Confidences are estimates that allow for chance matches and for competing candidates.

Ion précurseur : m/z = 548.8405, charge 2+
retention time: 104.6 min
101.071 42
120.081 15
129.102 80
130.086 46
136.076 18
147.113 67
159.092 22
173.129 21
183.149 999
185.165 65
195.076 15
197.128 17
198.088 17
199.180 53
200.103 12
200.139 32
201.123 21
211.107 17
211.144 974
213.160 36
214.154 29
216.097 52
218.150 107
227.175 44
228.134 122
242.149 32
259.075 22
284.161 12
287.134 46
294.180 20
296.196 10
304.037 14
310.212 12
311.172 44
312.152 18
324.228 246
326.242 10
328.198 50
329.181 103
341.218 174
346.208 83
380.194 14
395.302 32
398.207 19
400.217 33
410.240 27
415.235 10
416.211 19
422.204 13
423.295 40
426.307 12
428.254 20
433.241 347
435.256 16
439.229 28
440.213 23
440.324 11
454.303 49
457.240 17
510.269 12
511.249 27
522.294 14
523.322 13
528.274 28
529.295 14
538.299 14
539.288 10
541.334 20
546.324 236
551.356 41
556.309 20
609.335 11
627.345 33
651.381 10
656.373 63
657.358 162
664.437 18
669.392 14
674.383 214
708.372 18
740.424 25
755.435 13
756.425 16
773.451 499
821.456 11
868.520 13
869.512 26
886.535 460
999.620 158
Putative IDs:
1. PLIVQISQAK | near certain, 99%
Cleavages seen: 9 of 9 | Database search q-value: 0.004 | Specificity: one end was not made by the enzyme | Order not shown by the fragments: none
Explained peaks: 101.071: imm Q; 129.102: y1-H2O+; 130.086: y1-NH3+; 147.113: y1+; 183.149: a2+; 185.165: int IV-CO; 198.088: int SQ-H2O; 199.180: int LI-CO; 200.103: int QA; 200.139: y2-H2O+; 201.123: y2-NH3+; 211.144: b2+; 213.160: int IV; 214.154: int QI-CO; 216.097: int SQ; 218.150: y2+; 227.175: int LI; 228.134: int VQ; 242.149: int QI; 287.134: int SQA; 324.228: b3+; 326.242: int LIV; 328.198: y3-H2O+; 329.181: y3-NH3+; 341.218: int IVQ; 346.208: y3+; 395.302: a4+; 400.217: int ISQA; 416.211: y4-NH3+; 423.295: b4+; 428.254: int VQIS; 433.241: y4+; 435.256: y8-NH3++; 454.303: int LIVQ; 457.240: int QISQ; 529.295: y5-NH3+; 546.324: y5+; 551.356: b5+; 656.373: y6-H2O+; 657.358: y6-NH3+; 664.437: b6+; 674.383: y6+; 755.435: y7-H2O+; 756.425: y7-NH3+; 773.451: y7+; 868.520: y8-H2O+; 869.512: y8-NH3+; 886.535: y8+; 999.620: y9+

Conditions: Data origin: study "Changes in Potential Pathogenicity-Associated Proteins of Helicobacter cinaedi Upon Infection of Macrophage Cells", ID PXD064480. The sample was prepared from Helicobacter cinaedi CCUG 18818 = ATCC BAA-847. Sample details: strain: ATCC BAA-847. enzyme=trypsin. Spectra from Q Exactive HF.